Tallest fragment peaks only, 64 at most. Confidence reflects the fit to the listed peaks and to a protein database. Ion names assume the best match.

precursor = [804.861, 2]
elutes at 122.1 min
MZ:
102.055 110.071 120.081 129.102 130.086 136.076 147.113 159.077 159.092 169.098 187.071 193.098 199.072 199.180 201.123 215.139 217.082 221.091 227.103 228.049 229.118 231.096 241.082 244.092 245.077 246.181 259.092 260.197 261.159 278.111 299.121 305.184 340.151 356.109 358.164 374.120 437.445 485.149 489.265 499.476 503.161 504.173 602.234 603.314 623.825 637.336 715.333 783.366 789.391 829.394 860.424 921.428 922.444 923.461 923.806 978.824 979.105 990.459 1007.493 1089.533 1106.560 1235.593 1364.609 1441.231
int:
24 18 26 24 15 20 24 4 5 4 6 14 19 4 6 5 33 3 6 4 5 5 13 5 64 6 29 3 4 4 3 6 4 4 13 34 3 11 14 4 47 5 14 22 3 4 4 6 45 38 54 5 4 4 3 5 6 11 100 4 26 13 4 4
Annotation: 147.11 [y1+]; 246.18 [y2+]; 489.27 [y4+]; 603.31 [y5+]; 789.39 [y6+]; 860.42 [y7+]; 1007.49 [y8+]; 1106.56 [y9+]; 1235.59 [y10+]; 245.08 [b2+]; 374.12 [b3+]; 503.16 [b4+]; 602.23 [b5+]; 129.10 [y1-H2O+]; 130.09 [y1-NH3+]; 990.46 [y8-NH3+]; 1089.53 [y9-NH3+]; 228.05 [b2-NH3+]; 356.11 [b3-H2O+]; 485.15 [b4-H2O+]; 217.08 [a2+]; 201.12 [EV-CO internal]; 229.12 [EV internal]; 231.10 [EE-CO internal]; 241.08 [EE-H2O internal]; 244.09 [NE internal]; 259.09 [EE internal]; 102.06 [imm E]; 120.08 [imm F]; 159.09 [imm W]
Suggested sequence: N(deam)EEEVFAWNNEVK
Confidence in the match: near certain
Modifications: deamidation on N1; Calculated mass: 1607.7104 Da; Precursor neutral mass: 1607.707 Da; Stretches of unproven order: N1-E2, N10-E11

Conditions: The specimen is from Homo sapiens. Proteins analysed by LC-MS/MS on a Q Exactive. Recorded for this sample: method: Q Exactive, LC-MS/MS. The protease here was trypsin. Precursors were fragmented using HCD.